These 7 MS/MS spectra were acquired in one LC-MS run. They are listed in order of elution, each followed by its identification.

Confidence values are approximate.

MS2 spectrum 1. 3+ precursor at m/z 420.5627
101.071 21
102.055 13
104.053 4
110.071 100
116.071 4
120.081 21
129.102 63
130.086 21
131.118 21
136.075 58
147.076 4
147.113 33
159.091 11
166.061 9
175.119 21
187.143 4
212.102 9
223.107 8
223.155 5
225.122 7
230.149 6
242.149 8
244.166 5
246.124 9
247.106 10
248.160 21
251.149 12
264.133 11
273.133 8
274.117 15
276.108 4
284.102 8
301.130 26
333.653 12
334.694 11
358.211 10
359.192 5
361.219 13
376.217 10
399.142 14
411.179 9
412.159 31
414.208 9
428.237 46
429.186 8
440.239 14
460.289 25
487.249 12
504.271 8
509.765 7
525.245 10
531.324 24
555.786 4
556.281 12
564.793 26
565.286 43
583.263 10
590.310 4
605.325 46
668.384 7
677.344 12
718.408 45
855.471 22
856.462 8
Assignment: IQYHLTQQTK - confident, 99%
Fragment annotation:
101.071 21 imm. Q
102.055 13 unknown
104.053 4 unknown
110.071 100 imm. H
116.071 4 y2-NH3(2+)
120.081 21 unknown
129.102 63 y1-H2O
130.086 21 y1-NH3
131.118 21 unknown
136.075 58 imm. Y
147.076 4 unknown
147.113 33 y1
159.091 11 unknown
166.061 9 unknown
175.119 21 unknown
187.143 4 unknown
212.102 9 unknown
223.107 8 unknown
223.155 5 int. HL-CO
225.122 7 b2-NH3
230.149 6 y2-H2O
242.149 8 b2
244.166 5 unknown
246.124 9 unknown
247.106 10 unknown
248.160 21 y2
251.149 12 int. HL
264.133 11 unknown
273.133 8 int. YH-CO
274.117 15 unknown
276.108 4 unknown
284.102 8 unknown
301.130 26 int. YH
333.653 12 unknown
334.694 11 unknown
358.211 10 y3-H2O
359.192 5 y3-NH3
361.219 13 unknown
376.217 10 y3
399.142 14 unknown
411.179 9 unknown
412.159 31 unknown
414.208 9 unknown
428.237 46 y7(2+)
429.186 8 int. QYH
440.239 14 unknown
460.289 25 unknown
487.249 12 y4-NH3
504.271 8 y4
509.765 7 y8(2+)
525.245 10 b4-NH3
531.324 24 unknown
555.786 4 unknown
556.281 12 unknown
564.793 26 y9-H2O(2+)
565.286 43 y9-NH3(2+)
583.263 10 unknown
590.310 4 unknown
605.325 46 y5
668.384 7 unknown
677.344 12 unknown
718.408 45 y6
855.471 22 y7
856.462 8 unknown

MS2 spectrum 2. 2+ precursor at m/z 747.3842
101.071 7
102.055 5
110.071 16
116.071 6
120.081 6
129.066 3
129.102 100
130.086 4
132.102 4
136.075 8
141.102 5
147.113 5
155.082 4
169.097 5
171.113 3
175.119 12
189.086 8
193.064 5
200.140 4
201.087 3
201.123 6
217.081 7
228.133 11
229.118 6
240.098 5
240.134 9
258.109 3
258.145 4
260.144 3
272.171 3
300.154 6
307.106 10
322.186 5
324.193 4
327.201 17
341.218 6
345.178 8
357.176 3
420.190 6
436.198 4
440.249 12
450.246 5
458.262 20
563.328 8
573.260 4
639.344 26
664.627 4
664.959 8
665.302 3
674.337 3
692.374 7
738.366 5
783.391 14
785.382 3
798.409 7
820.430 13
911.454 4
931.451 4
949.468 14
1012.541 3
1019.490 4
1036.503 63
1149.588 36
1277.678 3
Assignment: SEKLSEQELQFR - confident, 99%
Fragment annotation:
101.071 7 imm. Q
102.055 5 imm. E
110.071 16 unknown
116.071 6 unknown
120.081 6 imm. F
129.066 3 unknown
129.102 100 unknown
130.086 4 unknown
132.102 4 unknown
136.075 8 unknown
141.102 5 unknown
147.113 5 unknown
155.082 4 unknown
169.097 5 unknown
171.113 3 unknown
175.119 12 y1
189.086 8 a2
193.064 5 unknown
200.140 4 unknown
201.087 3 unknown
201.123 6 int. LS
217.081 7 b2
228.133 11 unknown
229.118 6 unknown
240.098 5 int. EQ-H2O
240.134 9 int. EK-H2O
258.109 3 int. EQ
258.145 4 int. EK
260.144 3 unknown
272.171 3 unknown
300.154 6 unknown
307.106 10 unknown
322.186 5 y2
324.193 4 unknown
327.201 17 unknown
341.218 6 unknown
345.178 8 b3
357.176 3 unknown
420.190 6 unknown
436.198 4 unknown
440.249 12 b4-H2O
450.246 5 y3
458.262 20 b4
563.328 8 y4
573.260 4 unknown
639.344 26 y10(2+)
664.627 4 unknown
664.959 8 unknown
665.302 3 unknown
674.337 3 b6
692.374 7 y5
738.366 5 precursor-H2O(2+)
783.391 14 unknown
785.382 3 unknown
798.409 7 unknown
820.430 13 y6
911.454 4 unknown
931.451 4 unknown
949.468 14 y7
1012.541 3 unknown
1019.490 4 y8-NH3
1036.503 63 y8
1149.588 36 y9
1277.678 3 y10

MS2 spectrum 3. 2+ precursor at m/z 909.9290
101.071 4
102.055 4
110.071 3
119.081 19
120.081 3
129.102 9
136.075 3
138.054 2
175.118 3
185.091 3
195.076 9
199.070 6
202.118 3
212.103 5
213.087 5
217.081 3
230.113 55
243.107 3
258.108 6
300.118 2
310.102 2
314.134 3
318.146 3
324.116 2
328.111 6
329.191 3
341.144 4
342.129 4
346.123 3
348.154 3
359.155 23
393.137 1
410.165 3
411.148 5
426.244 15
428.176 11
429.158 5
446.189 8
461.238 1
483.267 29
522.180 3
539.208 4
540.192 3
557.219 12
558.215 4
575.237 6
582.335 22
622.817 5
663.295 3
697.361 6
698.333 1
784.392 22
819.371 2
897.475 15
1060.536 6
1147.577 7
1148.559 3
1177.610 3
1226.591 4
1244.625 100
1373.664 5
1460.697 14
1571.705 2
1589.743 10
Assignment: TQESEPSYISDVGPPGR - confident, 99%
Fragment annotation:
101.071 4 imm. Q
102.055 4 imm. E
110.071 3 unknown
119.081 19 unknown
120.081 3 unknown
129.102 9 unknown
136.075 3 imm. Y
138.054 2 unknown
175.118 3 y1
185.091 3 int. PS
195.076 9 unknown
199.070 6 int. ES-H2O
202.118 3 a2
212.103 5 b2-H2O
213.087 5 b2-NH3
217.081 3 int. ES
230.113 55 b2
243.107 3 unknown
258.108 6 int. QE
300.118 2 unknown
310.102 2 unknown
314.134 3 int. SEP
318.146 3 unknown
324.116 2 unknown
328.111 6 int. ESE-H2O
329.191 3 y3
341.144 4 b3-H2O
342.129 4 b3-NH3
346.123 3 int. ESE
348.154 3 int. PSY
359.155 23 b3
393.137 1 unknown
410.165 3 unknown
411.148 5 unknown
426.244 15 y4
428.176 11 b4-H2O
429.158 5 b4-NH3
446.189 8 b4
461.238 1 int. PSYI
483.267 29 y5
522.180 3 unknown
539.208 4 unknown
540.192 3 unknown
557.219 12 b5-H2O
558.215 4 unknown
575.237 6 unknown
582.335 22 y6
622.817 5 y12(2+)
663.295 3 int. PSYISD
697.361 6 y7
698.333 1 unknown
784.392 22 y8
819.371 2 unknown
897.475 15 y9
1060.536 6 y10
1147.577 7 y11
1148.559 3 unknown
1177.610 3 unknown
1226.591 4 unknown
1244.625 100 y12
1373.664 5 y13
1460.697 14 y14
1571.705 2 unknown
1589.743 10 y15

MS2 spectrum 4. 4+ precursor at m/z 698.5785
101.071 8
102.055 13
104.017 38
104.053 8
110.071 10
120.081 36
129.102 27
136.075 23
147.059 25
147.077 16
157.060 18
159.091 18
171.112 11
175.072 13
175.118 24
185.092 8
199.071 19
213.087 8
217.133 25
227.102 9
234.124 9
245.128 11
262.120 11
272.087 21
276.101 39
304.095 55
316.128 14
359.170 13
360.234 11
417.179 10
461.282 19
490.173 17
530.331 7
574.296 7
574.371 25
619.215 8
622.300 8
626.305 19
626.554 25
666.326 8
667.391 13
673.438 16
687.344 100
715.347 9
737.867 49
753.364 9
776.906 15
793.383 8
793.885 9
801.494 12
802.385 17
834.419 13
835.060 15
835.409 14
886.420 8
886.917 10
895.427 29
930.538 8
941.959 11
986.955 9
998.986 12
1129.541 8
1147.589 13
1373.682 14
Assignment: SSDPFNFNSQN(deam)GVNKDEKDHLIER - probable, 90%
Fragment annotation:
101.071 8 imm. Q
102.055 13 imm. E
104.017 38 unknown
104.053 8 unknown
110.071 10 imm. H
120.081 36 imm. F
129.102 27 unknown
136.075 23 unknown
147.059 25 unknown
147.077 16 a2
157.060 18 b2-H2O
159.091 18 unknown
171.112 11 unknown
175.072 13 b2
175.118 24 y1
185.092 8 unknown
199.071 19 unknown
213.087 8 unknown
217.133 25 unknown
227.102 9 unknown
234.124 9 unknown
245.128 11 unknown
262.120 11 unknown
272.087 21 b3-H2O
276.101 39 unknown
304.095 55 unknown
316.128 14 unknown
359.170 13 int. PFN
360.234 11 unknown
417.179 10 unknown
461.282 19 unknown
490.173 17 unknown
530.331 7 y4
574.296 7 unknown
574.371 25 unknown
619.215 8 unknown
622.300 8 unknown
626.305 19 y21(4+)
626.554 25 y21(4+) isotope
666.326 8 y17(3+)
667.391 13 y5
673.438 16 unknown
687.344 100 unknown
715.347 9 y18(3+)
737.867 49 unknown
753.364 9 y19(3+)
776.906 15 y13(2+)
793.383 8 unknown
793.885 9 unknown
801.494 12 unknown
802.385 17 y20(3+)
834.419 13 y14(2+)
835.060 15 unknown
835.409 14 unknown
886.420 8 unknown
886.917 10 unknown
895.427 29 unknown
930.538 8 unknown
941.959 11 y16(2+)
986.955 9 unknown
998.986 12 y17(2+)
1129.541 8 y19(2+)
1147.589 13 unknown
1373.682 14 unknown

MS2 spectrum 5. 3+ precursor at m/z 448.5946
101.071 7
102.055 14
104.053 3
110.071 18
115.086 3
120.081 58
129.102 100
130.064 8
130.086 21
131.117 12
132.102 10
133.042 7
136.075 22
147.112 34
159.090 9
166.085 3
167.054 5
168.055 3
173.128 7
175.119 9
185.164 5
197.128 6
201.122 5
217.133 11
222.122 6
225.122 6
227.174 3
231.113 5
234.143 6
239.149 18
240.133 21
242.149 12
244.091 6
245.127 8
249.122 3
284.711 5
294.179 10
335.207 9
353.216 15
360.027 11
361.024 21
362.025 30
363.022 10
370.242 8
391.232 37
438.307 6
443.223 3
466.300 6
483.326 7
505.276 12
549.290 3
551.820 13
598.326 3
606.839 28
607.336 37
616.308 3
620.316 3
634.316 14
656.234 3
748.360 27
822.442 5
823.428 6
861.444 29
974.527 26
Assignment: IQKLLNENPFK - confident, 99%
Fragment annotation:
101.071 7 imm. Q
102.055 14 imm. E
104.053 3 unknown
110.071 18 unknown
115.086 3 unknown
120.081 58 imm. F
129.102 100 y1-H2O
130.064 8 unknown
130.086 21 y1-NH3
131.117 12 unknown
132.102 10 unknown
133.042 7 unknown
136.075 22 unknown
147.112 34 y1
159.090 9 unknown
166.085 3 unknown
167.054 5 unknown
168.055 3 unknown
173.128 7 unknown
175.119 9 unknown
185.164 5 unknown
197.128 6 unknown
201.122 5 unknown
217.133 11 int. PF-CO
222.122 6 unknown
225.122 6 b2-NH3
227.174 3 int. LL
231.113 5 unknown
234.143 6 unknown
239.149 18 unknown
240.133 21 unknown
242.149 12 b2
244.091 6 int. NE
245.127 8 int. PF
249.122 3 unknown
284.711 5 unknown
294.179 10 y2
335.207 9 unknown
353.216 15 b3-NH3
360.027 11 unknown
361.024 21 unknown
362.025 30 unknown
363.022 10 unknown
370.242 8 b3
391.232 37 y3
438.307 6 unknown
443.223 3 unknown
466.300 6 b4-NH3
483.326 7 b4
505.276 12 y4
549.290 3 unknown
551.820 13 y9(2+)
598.326 3 unknown
606.839 28 y10-H2O(2+)
607.336 37 y10-NH3(2+)
616.308 3 y5-H2O
620.316 3 unknown
634.316 14 y5
656.234 3 unknown
748.360 27 y6
822.442 5 unknown
823.428 6 unknown
861.444 29 y7
974.527 26 y8

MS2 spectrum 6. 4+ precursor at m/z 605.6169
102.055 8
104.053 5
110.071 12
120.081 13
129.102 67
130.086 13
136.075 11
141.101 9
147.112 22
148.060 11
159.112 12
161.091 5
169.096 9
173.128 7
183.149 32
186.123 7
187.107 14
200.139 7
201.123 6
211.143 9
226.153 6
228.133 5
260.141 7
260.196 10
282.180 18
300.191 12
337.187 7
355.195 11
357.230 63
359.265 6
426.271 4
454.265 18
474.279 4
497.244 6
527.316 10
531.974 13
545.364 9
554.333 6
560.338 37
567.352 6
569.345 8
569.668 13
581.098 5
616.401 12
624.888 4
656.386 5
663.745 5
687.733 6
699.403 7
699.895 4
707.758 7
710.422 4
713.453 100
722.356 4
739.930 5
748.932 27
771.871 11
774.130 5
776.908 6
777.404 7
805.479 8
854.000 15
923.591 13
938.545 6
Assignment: VSLMKTLKVHSSGKPIPASVVLK - confident, 99%
Fragment annotation:
102.055 8 unknown
104.053 5 imm. M
110.071 12 imm. H
120.081 13 unknown
129.102 67 y1-H2O
130.086 13 y1-NH3
136.075 11 unknown
141.101 9 unknown
147.112 22 y1
148.060 11 unknown
159.112 12 a2
161.091 5 unknown
169.096 9 b2-H2O
173.128 7 int. SL-CO
183.149 32 int. PI-CO
186.123 7 int. GK
187.107 14 b2
200.139 7 unknown
201.123 6 int. SL
211.143 9 int. PI
226.153 6 int. KP
228.133 5 unknown
260.141 7 int. MK
260.196 10 y2
282.180 18 b3-H2O
300.191 12 b3
337.187 7 unknown
355.195 11 int. PASV
357.230 63 y7(2+)
359.265 6 y3
426.271 4 unknown
454.265 18 int. PASVV
474.279 4 unknown
497.244 6 unknown
527.316 10 unknown
531.974 13 b15(3+)
545.364 9 y5
554.333 6 unknown
560.338 37 b10-H2O(2+)
567.352 6 int. PASVVL
569.345 8 b10(2+)
569.668 13 b16(3+)
581.098 5 unknown
616.401 12 y6
624.888 4 unknown
656.386 5 unknown
663.745 5 y19(3+)
687.733 6 b20(3+)
699.403 7 unknown
699.895 4 unknown
707.758 7 unknown
710.422 4 y14(2+)
713.453 100 y7
722.356 4 unknown
739.930 5 b14-H2O(2+)
748.932 27 b14(2+)
771.871 11 unknown
774.130 5 y22(3+)
776.908 6 unknown
777.404 7 unknown
805.479 8 unknown
854.000 15 b16(2+)
923.591 13 y9
938.545 6 unknown

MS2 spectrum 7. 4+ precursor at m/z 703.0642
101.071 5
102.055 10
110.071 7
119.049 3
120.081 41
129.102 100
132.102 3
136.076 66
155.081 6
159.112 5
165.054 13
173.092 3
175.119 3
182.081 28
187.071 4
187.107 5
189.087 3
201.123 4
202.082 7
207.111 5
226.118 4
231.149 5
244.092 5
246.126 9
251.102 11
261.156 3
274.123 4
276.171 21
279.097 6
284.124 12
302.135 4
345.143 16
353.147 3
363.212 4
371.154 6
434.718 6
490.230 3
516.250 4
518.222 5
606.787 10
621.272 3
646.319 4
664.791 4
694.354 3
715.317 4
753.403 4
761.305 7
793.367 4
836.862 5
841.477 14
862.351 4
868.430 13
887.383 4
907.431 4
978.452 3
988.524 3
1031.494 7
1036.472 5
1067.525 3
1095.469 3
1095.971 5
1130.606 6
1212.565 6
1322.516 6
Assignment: FKPGESFGGETSNSGDPHKGFSVDYY - probable, 90%
Fragment annotation:
101.071 5 unknown
102.055 10 imm. E
110.071 7 imm. H
119.049 3 unknown
120.081 41 imm. F
129.102 100 unknown
132.102 3 unknown
136.076 66 imm. Y
155.081 6 unknown
159.112 5 unknown
165.054 13 unknown
173.092 3 unknown
175.119 3 unknown
182.081 28 y1
187.071 4 unknown
187.107 5 unknown
189.087 3 unknown
201.123 4 unknown
202.082 7 unknown
207.111 5 b4-NH3(2+)
226.118 4 unknown
231.149 5 unknown
244.092 5 int. GGE
246.126 9 unknown
251.102 11 unknown
261.156 3 unknown
274.123 4 unknown
276.171 21 b2
279.097 6 unknown
284.124 12 int. PGE
302.135 4 int. SVD
345.143 16 y2
353.147 3 unknown
363.212 4 int. PHK
371.154 6 int. PGES
434.718 6 unknown
490.230 3 unknown
516.250 4 unknown
518.222 5 int. PGESF
606.787 10 y10(2+)
621.272 3 unknown
646.319 4 b6
664.791 4 unknown
694.354 3 unknown
715.317 4 unknown
753.403 4 unknown
761.305 7 unknown
793.367 4 unknown
836.862 5 y15(2+)
841.477 14 unknown
862.351 4 unknown
868.430 13 unknown
887.383 4 y16(2+)
907.431 4 b9
978.452 3 y8
988.524 3 unknown
1031.494 7 unknown
1036.472 5 b10
1067.525 3 unknown
1095.469 3 unknown
1095.971 5 unknown
1130.606 6 unknown
1212.565 6 y10
1322.516 6 unknown

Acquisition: The material is from Homo sapiens. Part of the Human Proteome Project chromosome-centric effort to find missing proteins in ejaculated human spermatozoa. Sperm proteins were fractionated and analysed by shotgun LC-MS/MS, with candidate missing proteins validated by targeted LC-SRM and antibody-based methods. Experimental condition: material: ejaculated spermatozoa. Ion dissociation was performed by HCD.